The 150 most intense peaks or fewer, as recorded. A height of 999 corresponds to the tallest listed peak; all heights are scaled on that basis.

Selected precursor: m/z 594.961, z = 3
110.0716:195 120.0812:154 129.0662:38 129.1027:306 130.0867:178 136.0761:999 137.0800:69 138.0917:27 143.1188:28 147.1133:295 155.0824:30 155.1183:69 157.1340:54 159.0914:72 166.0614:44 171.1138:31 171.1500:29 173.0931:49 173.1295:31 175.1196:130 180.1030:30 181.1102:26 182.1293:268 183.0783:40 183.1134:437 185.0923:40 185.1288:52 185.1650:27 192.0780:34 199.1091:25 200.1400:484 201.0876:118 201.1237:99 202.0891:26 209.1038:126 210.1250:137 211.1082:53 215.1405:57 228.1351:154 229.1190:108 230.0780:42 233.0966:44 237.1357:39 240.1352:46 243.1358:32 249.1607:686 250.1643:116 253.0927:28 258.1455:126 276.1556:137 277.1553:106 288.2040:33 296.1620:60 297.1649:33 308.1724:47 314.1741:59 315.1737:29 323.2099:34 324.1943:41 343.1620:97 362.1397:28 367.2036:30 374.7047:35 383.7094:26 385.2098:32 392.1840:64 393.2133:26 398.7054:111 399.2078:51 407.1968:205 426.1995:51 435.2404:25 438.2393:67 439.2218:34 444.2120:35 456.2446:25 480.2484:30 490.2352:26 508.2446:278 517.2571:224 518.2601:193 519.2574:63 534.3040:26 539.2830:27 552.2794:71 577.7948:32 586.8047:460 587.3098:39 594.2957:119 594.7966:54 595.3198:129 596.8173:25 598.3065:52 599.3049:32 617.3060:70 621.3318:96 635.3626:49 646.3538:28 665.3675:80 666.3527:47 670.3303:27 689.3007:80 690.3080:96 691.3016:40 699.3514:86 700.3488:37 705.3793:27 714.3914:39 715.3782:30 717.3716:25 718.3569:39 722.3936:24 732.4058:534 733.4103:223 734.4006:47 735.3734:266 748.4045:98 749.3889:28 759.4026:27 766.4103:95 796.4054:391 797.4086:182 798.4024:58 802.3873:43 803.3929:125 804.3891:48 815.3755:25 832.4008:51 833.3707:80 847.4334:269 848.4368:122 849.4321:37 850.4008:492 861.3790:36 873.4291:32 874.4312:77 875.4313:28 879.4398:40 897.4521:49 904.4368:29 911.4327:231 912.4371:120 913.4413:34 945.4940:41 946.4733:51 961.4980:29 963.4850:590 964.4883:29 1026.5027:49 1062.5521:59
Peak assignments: 147.11 = y1; 183.11 = y3^2; 480.25 = y4; 617.31 = y5; 803.39 = y6; 904.44 = y7; 209.10 = b2; 308.17 = b3; 129.10 = y1-H2O; 130.09 = y1-NH3; 277.16 = y2-NH3; 444.21 = y7-NH3^2; 314.17 = b6-H2O^2; 181.11 = a2; 110.07 = H immonium; 120.08 = F immonium; 159.09 = W immonium; 804.39 = y6 iso1
Interpretation: AHVHSLSFTWHDAFK (near certain, 99%)
Molecular formula: C84H115N23O21
Calculated mass: 1781.8638 Da
Precursor neutral mass: 1781.861 Da
Likely interfering peptide: YIDPTYM[Oxidation]IR (2+, m/z 594.29): 175.12 = y1; 288.20 = y2; 392.18 = b3; 435.24 = y3; 598.31 = y4; 699.35 = y5; 796.41 = y6; 911.43 = y7

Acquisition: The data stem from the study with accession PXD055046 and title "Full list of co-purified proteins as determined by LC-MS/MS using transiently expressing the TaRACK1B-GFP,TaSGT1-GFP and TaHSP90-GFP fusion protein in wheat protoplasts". Organism(s): Triticum aestivum. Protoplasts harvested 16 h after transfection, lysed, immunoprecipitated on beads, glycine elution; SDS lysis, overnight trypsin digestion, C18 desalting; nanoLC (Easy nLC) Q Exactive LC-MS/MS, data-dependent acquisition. Proteins were cut into peptides with trypsin. The fragments were produced by HCD.